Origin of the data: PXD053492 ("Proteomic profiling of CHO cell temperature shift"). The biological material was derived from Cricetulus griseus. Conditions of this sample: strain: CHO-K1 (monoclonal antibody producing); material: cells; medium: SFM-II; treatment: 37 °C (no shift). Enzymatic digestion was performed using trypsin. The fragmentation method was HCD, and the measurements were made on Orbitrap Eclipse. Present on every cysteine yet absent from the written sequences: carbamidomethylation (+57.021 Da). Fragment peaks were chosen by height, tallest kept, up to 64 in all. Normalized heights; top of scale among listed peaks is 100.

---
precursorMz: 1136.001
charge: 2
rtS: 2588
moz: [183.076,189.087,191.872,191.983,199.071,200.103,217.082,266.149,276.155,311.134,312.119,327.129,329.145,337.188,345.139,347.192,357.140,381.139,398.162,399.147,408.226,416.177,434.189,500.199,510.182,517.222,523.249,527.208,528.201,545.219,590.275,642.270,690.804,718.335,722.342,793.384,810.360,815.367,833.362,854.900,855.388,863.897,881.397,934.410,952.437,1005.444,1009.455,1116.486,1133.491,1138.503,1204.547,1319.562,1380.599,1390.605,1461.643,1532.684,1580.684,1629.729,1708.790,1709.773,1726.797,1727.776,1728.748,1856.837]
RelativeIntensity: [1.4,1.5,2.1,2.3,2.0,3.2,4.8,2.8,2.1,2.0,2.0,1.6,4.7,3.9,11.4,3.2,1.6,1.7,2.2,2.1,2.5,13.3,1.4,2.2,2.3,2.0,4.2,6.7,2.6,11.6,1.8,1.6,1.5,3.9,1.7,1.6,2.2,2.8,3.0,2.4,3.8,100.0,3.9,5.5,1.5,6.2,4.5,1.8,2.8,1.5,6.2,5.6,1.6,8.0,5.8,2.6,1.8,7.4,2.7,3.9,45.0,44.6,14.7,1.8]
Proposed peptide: SEQAEPPAAADAQATDQNEAEK (confidence 99%)
Calculated monoisotopic mass: 2269.9935 Da
Bonds covered: 18 of 21
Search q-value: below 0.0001
Species: Cricetulus griseus
Precursor neutral mass: 2269.987 Da
Stretches of unproven order: S1-E2, N18-E19, E21-K22
Ion assignments: 276.155 is y2 | 347.192 is y3 | 590.275 is y5 | 718.335 is y6 | 833.362 is y7 | 934.410 is y8 | 1005.444 is y9 | 1204.547 is y11 | 1319.562 is y12 | 1390.605 is y13 | 1461.643 is y14 | 1532.684 is y15 | 1629.729 is y16 | 815.367 is y16++ | 1726.797 is y17 | 863.897 is y17++ | 217.082 is b2 | 345.139 is b3 | 416.177 is b4 | 545.219 is b5 | 642.270 is b6 | 810.360 is b8 | 881.397 is b9 | 952.437 is b10 | 1138.503 is b12 | 1116.486 is y10-NH3 | 1708.790 is y17-H2O | 1709.773 is y17-NH3 | 855.388 is y17-NH3++ | 199.071 is b2-H2O | 327.129 is b3-H2O | 398.162 is b4-H2O | 399.147 is b4-NH3 | 527.208 is b5-H2O | 189.087 is a2 | 517.222 is a5 | 200.103 is internal-QA | 266.149 is internal-PPA | 311.134 is internal-EQA-H2O | 329.145 is internal-EQA | 337.188 is internal-PPAA | 408.226 is internal-PPAAA | 523.249 is internal-PPAAAD